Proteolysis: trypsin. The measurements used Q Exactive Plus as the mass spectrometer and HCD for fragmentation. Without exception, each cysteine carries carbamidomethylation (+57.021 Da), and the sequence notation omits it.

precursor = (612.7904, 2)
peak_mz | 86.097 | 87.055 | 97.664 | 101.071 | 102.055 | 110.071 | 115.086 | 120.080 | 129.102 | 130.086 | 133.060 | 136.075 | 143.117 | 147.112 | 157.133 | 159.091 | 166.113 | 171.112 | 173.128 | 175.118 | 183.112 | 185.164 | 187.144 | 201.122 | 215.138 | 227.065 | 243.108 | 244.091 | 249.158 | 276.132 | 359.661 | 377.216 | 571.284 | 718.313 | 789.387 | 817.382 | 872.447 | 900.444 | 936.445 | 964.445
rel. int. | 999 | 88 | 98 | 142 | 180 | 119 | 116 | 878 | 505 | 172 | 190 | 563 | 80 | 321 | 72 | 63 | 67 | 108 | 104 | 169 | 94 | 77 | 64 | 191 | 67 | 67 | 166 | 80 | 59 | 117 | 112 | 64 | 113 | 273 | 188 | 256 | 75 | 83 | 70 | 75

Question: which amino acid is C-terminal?
Asparagine (N)

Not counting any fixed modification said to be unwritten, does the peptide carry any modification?
Yes. What should be reported: oxidation on M6.

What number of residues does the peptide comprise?
Residues: 10.

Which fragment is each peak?
y1 +N at 133.060 | b5 at 571.284 | b6 +M(ox) at 718.313 | b6²⁺ at 359.661 | b7 +V at 817.382 | b8 +F at 964.445 | y2-H2O at 243.108 | y2-NH3 at 244.091 | a7 at 789.387 | internal-FQ at 276.132 | imm. L/I at 86.097 | imm. N at 87.055 | imm. Q at 101.071 | imm. F at 120.080

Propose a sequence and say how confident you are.
DRDIAM(ox)VFQN
Match probability: 99%

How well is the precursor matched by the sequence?
The calculated m/z is 612.7875, so the error is +4.7 ppm.